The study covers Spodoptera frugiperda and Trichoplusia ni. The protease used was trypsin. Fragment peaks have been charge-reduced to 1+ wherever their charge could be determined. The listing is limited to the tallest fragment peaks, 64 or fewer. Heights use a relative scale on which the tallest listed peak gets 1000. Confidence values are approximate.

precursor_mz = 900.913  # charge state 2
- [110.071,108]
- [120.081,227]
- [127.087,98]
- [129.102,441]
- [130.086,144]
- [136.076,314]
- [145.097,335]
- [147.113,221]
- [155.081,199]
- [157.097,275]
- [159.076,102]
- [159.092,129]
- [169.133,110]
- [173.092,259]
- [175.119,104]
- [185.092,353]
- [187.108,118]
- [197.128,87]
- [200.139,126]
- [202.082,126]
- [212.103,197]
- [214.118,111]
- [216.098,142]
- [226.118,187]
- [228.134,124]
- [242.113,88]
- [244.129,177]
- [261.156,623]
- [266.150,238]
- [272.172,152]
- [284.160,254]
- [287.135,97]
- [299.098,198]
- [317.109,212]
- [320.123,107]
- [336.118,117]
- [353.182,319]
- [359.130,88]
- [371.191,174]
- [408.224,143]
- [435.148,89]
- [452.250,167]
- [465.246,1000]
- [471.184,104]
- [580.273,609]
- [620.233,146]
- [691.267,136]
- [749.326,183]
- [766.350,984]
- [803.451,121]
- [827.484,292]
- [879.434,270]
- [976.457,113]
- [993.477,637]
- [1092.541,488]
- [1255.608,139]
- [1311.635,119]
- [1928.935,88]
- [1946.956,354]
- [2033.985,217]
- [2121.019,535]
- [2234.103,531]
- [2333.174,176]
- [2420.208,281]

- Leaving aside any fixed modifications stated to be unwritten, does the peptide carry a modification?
  No.

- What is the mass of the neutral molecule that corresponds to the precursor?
  The m/z less the proton mass (1.00728), all multiplied by 2, is 1799.811 Da.

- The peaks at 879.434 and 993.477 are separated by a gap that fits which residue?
  The spacing comes out at 114.043. That corresponds to asparagine (N), residue mass 114.043.

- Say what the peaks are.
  {"y1 +K": 147.113, "y2 +N": 261.156, "y3 +F": 408.224, "y4 +G": 465.246, "y5 +D": 580.273, "y6 +W": 766.350, "y7 +I": 879.434, "y8 +N": 993.477, "y9 +V": 1092.541, "y10 +Y": 1255.608, "b2 +AT": 173.092, "b4 +GG": 287.135, "y1-H2O": 129.102, "y1-NH3": 130.086, "y2-NH3": 244.129, "y6-NH3": 749.326, "y8-NH3": 976.457, "b2-H2O": 155.081, "b3-H2O": 212.103, "b6-H2O": 471.184, "b8-H2O": 691.267, "a2": 145.097, "internal TG": 159.076, "internal NI-CO": 200.139, "internal GGS": 202.082, "internal VN": 214.118, "internal TGG": 216.098, "internal NI": 228.134, "internal GGSD": 317.109, "internal DGF": 320.123, "internal DGY": 336.118, "immonium F": 120.081, "immonium Y": 136.076, "immonium W": 159.092}

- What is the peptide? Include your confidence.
  ATGGSDGYVNIWDGFNK (very strong)

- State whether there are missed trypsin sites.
  Missed cleavages: none.